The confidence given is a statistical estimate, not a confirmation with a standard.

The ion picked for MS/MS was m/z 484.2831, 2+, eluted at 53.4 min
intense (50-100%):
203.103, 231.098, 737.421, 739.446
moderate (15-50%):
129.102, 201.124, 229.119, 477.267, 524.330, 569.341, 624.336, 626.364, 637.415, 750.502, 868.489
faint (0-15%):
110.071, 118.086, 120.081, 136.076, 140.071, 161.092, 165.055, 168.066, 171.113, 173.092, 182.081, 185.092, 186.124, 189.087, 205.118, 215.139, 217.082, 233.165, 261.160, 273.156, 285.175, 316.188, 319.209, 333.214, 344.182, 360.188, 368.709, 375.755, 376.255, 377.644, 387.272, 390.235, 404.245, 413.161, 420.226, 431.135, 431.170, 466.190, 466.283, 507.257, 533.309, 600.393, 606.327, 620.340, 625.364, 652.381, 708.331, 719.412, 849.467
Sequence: VELGPRPTV
Confidence in the match: 99%
Elemental formula: C43H74N12O13 | Theoretical neutral mass: 966.5498 Da | Matched intensity: 32% | Cleavages seen: 6 of 8 | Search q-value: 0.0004 | Precursor neutral mass: 966.552 Da | Stretches of unproven order: P5-R6, P7-T8
Assignments: {"y_1+": 118.086, "y_3+": 316.188, "y_5+": 569.341, "y_5++": 285.175, "y_6+": 626.364, "y_7+": 739.446, "y_8+": 868.489, "b_2+": 229.119, "b_6+": 652.381, "a_2+": 201.124}
Likely interfering peptide: TEIFSGKSV [z=2] - y_2+ 205.118, b_2+ 231.098, y_3+ 333.214, b_3+ 344.182, y_4+ 390.235, y_5+ 477.267, y_6+ 624.336, y_7+ 737.421

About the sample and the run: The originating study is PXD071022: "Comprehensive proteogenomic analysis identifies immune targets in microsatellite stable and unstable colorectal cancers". Organism(s): Homo sapiens. The peptides under study were measured in the absence of a protease digestion step. Measured on Orbitrap Ascend.